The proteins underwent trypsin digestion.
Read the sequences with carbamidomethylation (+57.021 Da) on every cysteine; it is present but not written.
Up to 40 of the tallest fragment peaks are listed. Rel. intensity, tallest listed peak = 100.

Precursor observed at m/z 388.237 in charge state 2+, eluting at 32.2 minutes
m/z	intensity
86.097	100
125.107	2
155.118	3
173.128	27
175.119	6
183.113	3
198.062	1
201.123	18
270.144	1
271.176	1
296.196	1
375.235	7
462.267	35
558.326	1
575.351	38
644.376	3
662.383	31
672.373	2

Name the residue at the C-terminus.
Arginine, i.e. R.

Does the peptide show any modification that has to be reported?
No, nothing to report.

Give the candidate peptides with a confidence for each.
LSLSSIR 99%

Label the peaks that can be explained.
{"immonium L/I": 86.10, "a2": 173.13, "y1": 175.12, "b2-H2O": 183.11, "b2": 201.12, "y2-NH3": 271.18, "b3-H2O": 296.20, "y3": 375.24, "y4": 462.27, "y5-NH3": 558.33, "y5": 575.35, "y6-H2O": 644.38, "y6": 662.38}